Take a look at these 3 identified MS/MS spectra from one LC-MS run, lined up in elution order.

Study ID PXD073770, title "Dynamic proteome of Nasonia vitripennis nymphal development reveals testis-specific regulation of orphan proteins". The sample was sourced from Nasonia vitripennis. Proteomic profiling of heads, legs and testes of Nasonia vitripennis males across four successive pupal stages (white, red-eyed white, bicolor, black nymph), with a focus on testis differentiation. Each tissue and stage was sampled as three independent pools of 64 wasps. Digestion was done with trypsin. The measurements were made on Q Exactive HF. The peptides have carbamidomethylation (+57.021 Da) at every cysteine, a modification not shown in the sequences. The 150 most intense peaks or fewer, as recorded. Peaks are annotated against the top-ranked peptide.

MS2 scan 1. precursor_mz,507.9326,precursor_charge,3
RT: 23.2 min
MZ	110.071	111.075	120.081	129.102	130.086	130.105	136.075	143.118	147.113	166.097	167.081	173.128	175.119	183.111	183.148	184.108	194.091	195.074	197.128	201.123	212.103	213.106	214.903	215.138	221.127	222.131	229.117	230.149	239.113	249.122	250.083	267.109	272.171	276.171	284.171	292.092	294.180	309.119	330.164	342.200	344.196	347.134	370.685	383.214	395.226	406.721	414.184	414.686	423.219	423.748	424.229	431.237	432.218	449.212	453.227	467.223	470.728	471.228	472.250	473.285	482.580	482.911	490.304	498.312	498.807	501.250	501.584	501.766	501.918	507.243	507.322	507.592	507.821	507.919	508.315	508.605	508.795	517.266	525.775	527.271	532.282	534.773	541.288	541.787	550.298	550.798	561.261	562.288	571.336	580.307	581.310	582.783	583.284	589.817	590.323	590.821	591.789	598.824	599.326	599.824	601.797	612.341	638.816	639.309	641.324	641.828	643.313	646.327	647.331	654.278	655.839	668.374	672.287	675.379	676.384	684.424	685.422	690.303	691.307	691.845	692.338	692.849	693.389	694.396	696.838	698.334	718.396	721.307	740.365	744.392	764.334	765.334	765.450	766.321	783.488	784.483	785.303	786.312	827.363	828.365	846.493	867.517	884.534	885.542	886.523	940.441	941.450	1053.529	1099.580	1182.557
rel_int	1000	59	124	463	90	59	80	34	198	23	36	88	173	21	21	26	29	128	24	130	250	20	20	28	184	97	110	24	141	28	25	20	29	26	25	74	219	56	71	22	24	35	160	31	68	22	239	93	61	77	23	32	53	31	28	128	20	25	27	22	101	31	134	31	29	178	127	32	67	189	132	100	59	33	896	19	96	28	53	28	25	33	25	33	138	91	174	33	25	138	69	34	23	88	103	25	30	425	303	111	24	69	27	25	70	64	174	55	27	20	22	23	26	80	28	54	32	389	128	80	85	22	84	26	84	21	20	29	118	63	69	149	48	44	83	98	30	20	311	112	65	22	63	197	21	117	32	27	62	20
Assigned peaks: 147.113 (y1), 284.171 (y2), 431.237 (y3), 532.282 (y4), 646.327 (y5), 501.766 (y8^2), 1099.580 (y9), 550.298 (y9^2), 598.824 (y10^2), 655.839 (y11^2), 212.103 (b2), 129.102 (y1-H2O), 130.086 (y1-NH3), 541.288 (y9-H2O^2), 541.787 (y9-NH3^2), 589.817 (y10-H2O^2), 194.091 (b2-H2O), 195.074 (b2-NH3), 309.119 (b3-NH3), 184.108 (a2), 423.219 (int(PPID)), 110.071 (H immonium), 120.081 (F immonium), 111.075 (H immonium iso1), 130.105 (y1-H2O iso1), 213.106 (b2 iso1), 550.798 (y9^2 iso1), 590.323 (y10-H2O^2 iso1), 590.821 (y10-H2O^2 iso2), 599.326 (y10^2 iso1), 599.824 (y10^2 iso2), 647.331 (y5 iso1)
Proposed peptides:
1) NPNPPIDKNTFHK (99%)
Likely also present: HTVEILHEEQER, charge 3, m/z 507.25; its peaks: 175.119 (y1), 239.113 (b2), 432.218 (y3), 467.223 (b4), 561.261 (y4), 580.307 (b5), 690.303 (y5), 693.389 (b6), 827.363 (y6), 940.441 (y7), 1053.529 (y8)

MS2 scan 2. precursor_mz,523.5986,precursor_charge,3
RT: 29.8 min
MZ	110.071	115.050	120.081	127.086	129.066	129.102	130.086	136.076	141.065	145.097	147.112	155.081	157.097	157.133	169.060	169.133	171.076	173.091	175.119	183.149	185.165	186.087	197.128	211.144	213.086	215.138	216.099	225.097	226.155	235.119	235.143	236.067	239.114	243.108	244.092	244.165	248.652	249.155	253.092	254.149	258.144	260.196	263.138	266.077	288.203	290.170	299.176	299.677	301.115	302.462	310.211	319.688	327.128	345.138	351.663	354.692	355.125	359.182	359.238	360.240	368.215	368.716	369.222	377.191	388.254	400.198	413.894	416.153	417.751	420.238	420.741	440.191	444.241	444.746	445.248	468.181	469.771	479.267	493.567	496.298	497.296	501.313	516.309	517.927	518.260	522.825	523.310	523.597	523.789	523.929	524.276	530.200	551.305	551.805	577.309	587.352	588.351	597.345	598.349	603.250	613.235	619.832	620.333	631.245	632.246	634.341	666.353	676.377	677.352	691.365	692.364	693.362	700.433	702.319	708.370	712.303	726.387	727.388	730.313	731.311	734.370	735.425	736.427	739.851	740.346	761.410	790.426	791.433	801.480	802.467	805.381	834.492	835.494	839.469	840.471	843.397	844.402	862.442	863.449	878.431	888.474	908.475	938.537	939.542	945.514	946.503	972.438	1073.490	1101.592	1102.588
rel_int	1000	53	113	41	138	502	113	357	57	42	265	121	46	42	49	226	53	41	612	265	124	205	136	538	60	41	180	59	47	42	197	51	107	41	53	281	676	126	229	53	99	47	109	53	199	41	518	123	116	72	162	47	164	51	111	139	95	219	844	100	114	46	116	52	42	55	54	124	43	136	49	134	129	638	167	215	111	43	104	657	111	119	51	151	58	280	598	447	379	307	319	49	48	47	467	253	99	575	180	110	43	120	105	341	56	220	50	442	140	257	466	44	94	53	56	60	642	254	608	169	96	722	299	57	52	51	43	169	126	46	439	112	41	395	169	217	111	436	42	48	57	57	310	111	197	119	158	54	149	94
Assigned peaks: 175.119 (y1), 288.203 (y2), 359.238 (y3), 496.298 (y4), 248.652 (y4^2), 597.345 (y5), 299.176 (y5^2), 726.387 (y6), 839.469 (y7), 420.238 (y7^2), 938.537 (y8), 469.771 (y8^2), 1101.592 (y9), 551.305 (y9^2), 619.832 (y10^2), 677.352 (y11^2), 734.370 (y12^2), 216.099 (b2), 468.181 (b4), 631.245 (b5), 730.313 (b6), 843.397 (b7), 972.438 (b8), 1073.490 (b9), 479.267 (y4-NH3), 290.170 (y5-H2O^2), 708.370 (y6-H2O), 354.692 (y6-H2O^2), 613.235 (b5-H2O), 712.303 (b6-H2O), 440.191 (a4), 603.250 (a5), 702.319 (a6), 517.927 (precursor-NH3^3), 523.597 (precursor^3), 225.097 (int(DH-CO)), 235.143 (int(YV-CO)), 239.114 (int(TH)), 253.092 (int(DH)), 263.138 (int(YV)), 400.198 (int(HYV)), 416.153 (int(DHY)), 530.200 (int(NDHY)), 110.071 (H immonium), 136.076 (Y immonium), 249.155 (y4^2 iso1), 299.677 (y5^2 iso1), 360.240 (y3 iso1), 420.741 (y7^2 iso1), 518.260 (precursor-NH3^3 iso1), 523.929 (precursor^3 iso1), 551.805 (y9^2 iso1), 598.349 (y5 iso1), 620.333 (y10^2 iso1), 632.246 (b5 iso1), 727.388 (y6 iso1), 731.311 (b6 iso1), 840.471 (y7 iso1), 844.402 (b7 iso1), 939.542 (y8 iso1), 1102.588 (y9 iso1)
Proposed peptides:
1) TNDHYVIETHALR (99%)
Likely also present: GGETIAQLQK, charge 2, m/z 522.79; its peaks: 115.050 (b2), 147.112 (y1), 244.092 (b3), 345.138 (b4), 388.254 (y3), 516.309 (y4), 587.352 (y5), 700.433 (y6), 801.480 (y7)

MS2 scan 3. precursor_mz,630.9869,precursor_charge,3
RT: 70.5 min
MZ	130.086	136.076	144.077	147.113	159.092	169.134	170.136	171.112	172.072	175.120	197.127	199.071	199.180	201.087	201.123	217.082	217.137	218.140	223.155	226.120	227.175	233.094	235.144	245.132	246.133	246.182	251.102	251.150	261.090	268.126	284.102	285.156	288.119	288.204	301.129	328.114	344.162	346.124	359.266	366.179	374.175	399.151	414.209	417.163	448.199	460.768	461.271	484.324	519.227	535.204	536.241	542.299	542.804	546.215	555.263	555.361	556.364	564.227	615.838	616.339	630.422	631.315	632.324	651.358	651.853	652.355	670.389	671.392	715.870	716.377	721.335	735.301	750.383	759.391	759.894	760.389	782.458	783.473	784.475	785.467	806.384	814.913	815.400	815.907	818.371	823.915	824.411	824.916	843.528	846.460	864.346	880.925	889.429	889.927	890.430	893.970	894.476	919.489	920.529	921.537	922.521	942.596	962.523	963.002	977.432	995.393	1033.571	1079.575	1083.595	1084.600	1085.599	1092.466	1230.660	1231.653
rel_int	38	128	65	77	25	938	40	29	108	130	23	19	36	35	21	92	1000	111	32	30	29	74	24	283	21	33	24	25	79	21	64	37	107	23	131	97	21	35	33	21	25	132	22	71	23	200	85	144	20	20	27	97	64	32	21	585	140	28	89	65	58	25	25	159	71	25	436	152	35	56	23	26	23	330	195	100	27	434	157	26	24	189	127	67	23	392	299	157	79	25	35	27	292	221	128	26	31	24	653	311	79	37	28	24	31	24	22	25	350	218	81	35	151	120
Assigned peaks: 175.120 (y1), 288.204 (y2), 484.324 (y4), 555.361 (y5), 670.389 (y6), 783.473 (y7), 920.529 (y8), 460.768 (y8^2), 1083.595 (y9), 542.299 (y9^2), 1230.660 (y10), 615.838 (y10^2), 651.358 (y11^2), 715.870 (y12^2), 759.391 (y13^2), 823.915 (y14^2), 889.429 (y15^2), 245.132 (b2), 374.175 (b3), 750.383 (y13-H2O^2), 814.913 (y14-H2O^2), 815.400 (y14-NH3^2), 880.925 (y15-NH3^2), 217.137 (a2), 169.134 (int(PV-CO)), 197.127 (int(PV)), 199.071 (int(ES-H2O)), 201.087 (int(EA)), 217.082 (int(ES)), 223.155 (int(HL-CO)), 233.094 (int(ME-CO)), 251.150 (int(HL)), 261.090 (int(ME)), 288.119 (int(SEA)), 301.129 (int(YH)), 328.114 (int(ESE-H2O)), 346.124 (int(ESE)), 366.179 (int(HLD)), 417.163 (int(ESEA)), 448.199 (int(FYH)), 136.076 (Y immonium), 170.136 (int(PV-CO) iso1), 218.140 (a2 iso1), 246.133 (b2 iso1), 461.271 (y8^2 iso1), 542.804 (y9^2 iso1), 556.364 (y5 iso1), 616.339 (y10^2 iso1), 671.392 (y6 iso1), 716.377 (y12^2 iso1), 759.894 (y13^2 iso1), 760.389 (y13^2 iso2), 784.475 (y7 iso1), 815.907 (y14-NH3^2 iso1), 824.411 (y14^2 iso1), 824.916 (y14^2 iso2), 889.927 (y15^2 iso1), 890.430 (y15^2 iso2), 921.537 (y8 iso1), 1084.600 (y9 iso1), 1085.599 (y9 iso2), 1231.653 (y10 iso1)
Proposed peptides:
1) IMESEAFYHLDAPVIR (99%)